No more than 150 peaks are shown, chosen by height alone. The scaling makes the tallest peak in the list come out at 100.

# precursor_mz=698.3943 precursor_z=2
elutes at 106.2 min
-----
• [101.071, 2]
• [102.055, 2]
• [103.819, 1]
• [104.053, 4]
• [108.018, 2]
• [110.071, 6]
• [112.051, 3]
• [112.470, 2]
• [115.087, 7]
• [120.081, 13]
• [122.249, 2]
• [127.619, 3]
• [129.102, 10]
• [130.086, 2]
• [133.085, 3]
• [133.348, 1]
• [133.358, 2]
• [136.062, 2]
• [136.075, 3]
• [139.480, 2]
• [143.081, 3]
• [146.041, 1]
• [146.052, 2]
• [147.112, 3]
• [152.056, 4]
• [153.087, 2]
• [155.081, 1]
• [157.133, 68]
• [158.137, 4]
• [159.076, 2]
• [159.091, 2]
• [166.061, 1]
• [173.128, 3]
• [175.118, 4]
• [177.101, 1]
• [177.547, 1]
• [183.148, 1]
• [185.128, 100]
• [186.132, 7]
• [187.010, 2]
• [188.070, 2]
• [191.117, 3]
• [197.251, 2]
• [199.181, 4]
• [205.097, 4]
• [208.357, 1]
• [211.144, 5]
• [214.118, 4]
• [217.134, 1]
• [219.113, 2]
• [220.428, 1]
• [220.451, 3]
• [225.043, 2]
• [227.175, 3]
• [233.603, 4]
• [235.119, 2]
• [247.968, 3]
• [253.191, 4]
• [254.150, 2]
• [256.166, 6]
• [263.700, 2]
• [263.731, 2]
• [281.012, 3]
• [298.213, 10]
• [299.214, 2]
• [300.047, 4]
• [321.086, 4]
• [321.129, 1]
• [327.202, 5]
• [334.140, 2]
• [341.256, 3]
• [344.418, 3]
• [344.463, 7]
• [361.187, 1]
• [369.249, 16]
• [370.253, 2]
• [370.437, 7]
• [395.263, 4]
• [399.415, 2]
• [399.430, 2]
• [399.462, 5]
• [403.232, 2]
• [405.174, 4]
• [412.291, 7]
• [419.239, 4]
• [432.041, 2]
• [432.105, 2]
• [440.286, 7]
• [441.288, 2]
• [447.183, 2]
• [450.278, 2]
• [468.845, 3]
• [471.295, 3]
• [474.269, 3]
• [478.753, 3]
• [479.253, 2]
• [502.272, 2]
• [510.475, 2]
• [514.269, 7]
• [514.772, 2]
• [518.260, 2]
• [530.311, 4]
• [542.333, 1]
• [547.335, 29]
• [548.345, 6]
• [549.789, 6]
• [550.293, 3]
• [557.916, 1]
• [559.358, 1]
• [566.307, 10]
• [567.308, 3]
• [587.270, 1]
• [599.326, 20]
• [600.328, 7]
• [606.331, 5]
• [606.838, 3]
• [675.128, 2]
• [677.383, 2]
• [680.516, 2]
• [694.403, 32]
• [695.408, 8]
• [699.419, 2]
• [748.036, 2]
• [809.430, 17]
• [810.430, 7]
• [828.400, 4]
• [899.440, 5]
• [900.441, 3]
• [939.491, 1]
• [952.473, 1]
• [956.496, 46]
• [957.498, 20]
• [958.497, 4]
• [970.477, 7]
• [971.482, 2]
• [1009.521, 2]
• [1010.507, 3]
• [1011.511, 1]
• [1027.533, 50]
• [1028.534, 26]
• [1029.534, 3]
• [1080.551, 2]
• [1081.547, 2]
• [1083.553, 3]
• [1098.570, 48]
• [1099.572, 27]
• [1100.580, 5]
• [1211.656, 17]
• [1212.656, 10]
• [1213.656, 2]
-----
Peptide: ALLAAFDFPFRK (0.99)
Elemental formula: C69H102N16O15 | Calculated mass: 1394.7711 Da | Mass error: +2.1 ppm | Share of listed intensity explained: 71% | Backbone bonds with an ion: 9 of 11 | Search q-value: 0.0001 | Residues whose order the peaks leave open: A1-L2, F10-R11
Peak labels: 115.087 = AA-CO internal, 120.081 = immonium F, 129.102 = y1-H2O, 130.086 = y1-NH3, 143.081 = AA internal, 147.112 = y1, 157.133 = a2, 158.137 = a2 M+1, 185.128 = b2, 186.132 = b2 M+1, 191.117 = AF-CO internal, 199.181 = LL-CO internal, 219.113 = AF internal, 227.175 = LL internal, 256.166 = LAA internal, 298.213 = b3, 299.214 = b3 M+1, 334.140 = AFD internal, 341.256 = a4, 369.249 = b4, 370.253 = b4 M+1, 403.232 = LAAF internal, 405.174 = AAFD internal, 412.291 = a5, 440.286 = b5, 441.288 = b5 M+1, 450.278 = y3, 478.753 = y7 2+, 479.253 = y7 2+ M+1, 514.269 = y8 2+, 514.772 = y8 2+ M+1, 530.311 = y4-NH3, 547.335 = y4, 549.789 = y9 2+, 550.293 = y9 2+ M+1, 606.331 = y10 2+, 606.838 = y10 2+ M+1, 694.403 = y5, 695.408 = y5 M+1, 809.430 = y6, 810.430 = y6 M+1, 956.496 = y7, 957.498 = y7 M+1, 958.497 = y7 M+2, 1009.521 = y8-H2O, 1010.507 = y8-NH3, 1011.511 = y8-NH3 M+1, 1027.533 = y8, 1028.534 = y8 M+1, 1029.534 = y8 M+2, 1080.551 = y9-H2O, 1081.547 = y9-NH3, 1098.570 = y9, 1099.572 = y9 M+1, 1100.580 = y9 M+2, 1211.656 = y10, 1212.656 = y10 M+1, 1213.656 = y10 M+2

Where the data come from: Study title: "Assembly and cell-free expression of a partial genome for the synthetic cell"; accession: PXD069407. The proteins had been digested by trypsin. Recorded on Q Exactive.